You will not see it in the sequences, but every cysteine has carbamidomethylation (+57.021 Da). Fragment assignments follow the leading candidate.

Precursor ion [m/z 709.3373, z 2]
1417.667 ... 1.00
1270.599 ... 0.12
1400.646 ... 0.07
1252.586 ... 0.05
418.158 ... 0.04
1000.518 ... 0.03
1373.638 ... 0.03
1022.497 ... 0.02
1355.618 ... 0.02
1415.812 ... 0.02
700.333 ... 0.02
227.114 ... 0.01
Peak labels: 227.11 -> b2-17, 418.16 -> y3, 700.33 -> p-18^2, 1000.52 -> b9, 1252.59 -> b11, 1417.67 -> p
Peptide: SREKQAKGDTEF + a sodium ion in place of a proton (+21.982 Da) (site open)
Confidence: 40%
Neutral mass: 1416.660 Da

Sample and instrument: The sample was prepared from Homo sapiens. The sample: strain: HEK 293T cells (expression host); material: purified recombinant Sgk3 protein; extract: GluC digest. Proteins were subjected to digestion with Glu-C. Spectra from Q Exactive. Processing: isotope clusters collapsed and converted to charge 1; other peaks left as measured.